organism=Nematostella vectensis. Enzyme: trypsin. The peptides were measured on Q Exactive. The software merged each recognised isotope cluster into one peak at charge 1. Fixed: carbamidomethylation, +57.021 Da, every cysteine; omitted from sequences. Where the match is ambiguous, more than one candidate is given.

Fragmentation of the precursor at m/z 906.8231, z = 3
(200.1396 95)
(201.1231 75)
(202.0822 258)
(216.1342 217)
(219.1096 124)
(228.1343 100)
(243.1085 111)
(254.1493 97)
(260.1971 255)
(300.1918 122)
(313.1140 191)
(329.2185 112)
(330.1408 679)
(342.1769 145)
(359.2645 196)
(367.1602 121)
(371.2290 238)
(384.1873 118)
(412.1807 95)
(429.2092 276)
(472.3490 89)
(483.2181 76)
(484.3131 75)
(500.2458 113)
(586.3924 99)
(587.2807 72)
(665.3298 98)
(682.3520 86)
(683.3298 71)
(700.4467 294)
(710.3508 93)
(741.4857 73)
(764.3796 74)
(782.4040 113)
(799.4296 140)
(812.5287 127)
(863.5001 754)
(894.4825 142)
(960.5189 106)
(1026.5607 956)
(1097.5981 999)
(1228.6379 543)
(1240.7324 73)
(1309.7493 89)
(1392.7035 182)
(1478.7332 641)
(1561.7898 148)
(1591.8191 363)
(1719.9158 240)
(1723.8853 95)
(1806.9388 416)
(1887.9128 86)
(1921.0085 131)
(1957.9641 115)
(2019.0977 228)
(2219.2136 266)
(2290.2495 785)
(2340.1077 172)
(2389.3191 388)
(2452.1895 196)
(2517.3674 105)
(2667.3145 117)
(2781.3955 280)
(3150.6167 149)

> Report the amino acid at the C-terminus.
K, lysine.

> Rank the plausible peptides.
SNQVASLVISKLSYMAYYNNLVLK
Confidence: high
Alternative assignments: none in contention

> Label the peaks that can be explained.
260.20 y2, 359.26 y3, 472.35 y4, 586.39 y5, 863.50 y7, 1026.56 y8, 1097.60 y9, 1228.64 y10, 1478.73 y12, 1591.82 y13, 1719.92 y14, 1806.94 y15, 960.52 y16^2+, 2019.10 y17, 2219.21 y19, 2290.25 y20, 2389.32 y21, 2517.37 y22, 202.08 b2, 330.14 b3, 429.21 b4, 500.25 b5, 587.28 b6, 799.43 b8, 1240.73 b12, 313.11 b3-NH3, 412.18 b4-NH3, 483.22 b5-NH3, 682.35 b7-H2O, 683.33 b7-NH3, 782.40 b8-NH3, 1309.75 b13-H2O, 200.14 QV-CO internal, 201.12 SL internal, 216.13 SK internal, 228.13 QV internal, 243.11 NQ internal, 300.19 SLV internal, 329.22 ISK internal, 342.18 NQV internal, 371.23 VASL internal

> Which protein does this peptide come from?
Vitellogenin (NEMVEDRAFT_v1g205229, A7S177), residues 666 to 689.

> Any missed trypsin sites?
Yes: after K11 (1 in all).

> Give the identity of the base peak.
The ion observed at m/z 1097.5981 is y9. It represents the last 9 residues (AYYNNLVLK), charge 1+.

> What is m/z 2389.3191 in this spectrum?
Ion: y21. m/z: 2389.3191. Corresponds to the last 21 residues (VASLVISKLSYMAYYNNLVLK), charge 1+.